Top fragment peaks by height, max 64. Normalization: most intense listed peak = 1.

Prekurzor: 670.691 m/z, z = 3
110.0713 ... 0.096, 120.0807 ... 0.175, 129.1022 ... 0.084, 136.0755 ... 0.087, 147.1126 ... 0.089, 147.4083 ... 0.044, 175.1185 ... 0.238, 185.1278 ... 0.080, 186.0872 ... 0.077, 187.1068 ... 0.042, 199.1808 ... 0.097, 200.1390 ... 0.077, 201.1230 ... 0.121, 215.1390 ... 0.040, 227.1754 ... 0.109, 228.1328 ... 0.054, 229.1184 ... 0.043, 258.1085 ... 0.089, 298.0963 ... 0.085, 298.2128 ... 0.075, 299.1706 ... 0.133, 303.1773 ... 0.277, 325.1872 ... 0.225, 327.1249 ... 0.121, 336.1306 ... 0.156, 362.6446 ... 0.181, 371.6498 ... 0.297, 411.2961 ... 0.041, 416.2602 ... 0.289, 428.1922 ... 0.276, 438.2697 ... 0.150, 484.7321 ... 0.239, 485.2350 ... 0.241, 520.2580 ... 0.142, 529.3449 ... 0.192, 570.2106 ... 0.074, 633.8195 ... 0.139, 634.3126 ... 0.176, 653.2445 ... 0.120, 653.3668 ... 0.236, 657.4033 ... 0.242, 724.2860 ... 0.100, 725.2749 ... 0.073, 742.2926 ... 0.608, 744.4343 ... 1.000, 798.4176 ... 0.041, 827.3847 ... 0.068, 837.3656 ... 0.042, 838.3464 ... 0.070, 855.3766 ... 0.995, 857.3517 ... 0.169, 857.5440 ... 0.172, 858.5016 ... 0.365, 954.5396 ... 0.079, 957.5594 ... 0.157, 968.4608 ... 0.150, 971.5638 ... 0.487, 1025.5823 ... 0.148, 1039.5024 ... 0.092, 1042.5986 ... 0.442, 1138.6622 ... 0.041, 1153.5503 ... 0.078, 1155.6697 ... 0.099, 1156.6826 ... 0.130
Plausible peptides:
  C[+57.0215]SANHTALIANLSQILQR (prob. 99%)
Formula: C84H144N28O27S
Calculated mass: 2009.0476 Da
Bonds covered: 13 of 17
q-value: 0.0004
Measured neutral mass: 2009.051 Da
Order taken from the database: C1-H5
Annotated peaks: 175.12 y(1) +R; 303.18 y(2) +Q; 416.26 y(3) +L; 529.34 y(4) +I; 657.40 y(5) +Q; 744.43 y(6) +S; 971.56 y(8) +NL; 1042.60 y(9) +A; 570.21 b(5); 336.13 b(6)++ +T; 742.29 b(7) +A; 371.65 b(7)++; 855.38 b(8) +L; 428.19 b(8)++; 968.46 b(9) +I; 484.73 b(9)++; 1039.50 b(10) +A; 520.26 b(10)++; 1153.55 b(11) +N; 633.82 b(12)++ +L; 954.54 y(8)-NH3; 1025.58 y(9)-NH3; 1138.66 y(10)-NH3; 653.24 b(6)-H2O; 327.12 b(6)-H2O++; 724.29 b(7)-H2O; 362.64 b(7)-H2O++; 837.37 b(8)-H2O; 838.35 b(8)-NH3; 827.38 a(8); 185.13 int. AL; 186.09 int. AN; 199.18 int. LI-CO; 200.14 int. NL-CO; 201.12 int. LS; 227.18 int. LI; 228.13 int. NL; 298.21 int. ALI; 299.17 int. IAN; 110.07 imm H; 485.24 b(9)++ isotope; 634.31 b(12)++ isotope

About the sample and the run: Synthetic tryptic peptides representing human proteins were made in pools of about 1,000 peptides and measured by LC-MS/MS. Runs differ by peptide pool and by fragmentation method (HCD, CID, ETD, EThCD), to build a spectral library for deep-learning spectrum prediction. Recorded for this sample: run type: standard; material: synthetic tryptic peptide pool. These are HCD spectra acquired on Orbitrap Fusion ETD. Material: synthetic peptides.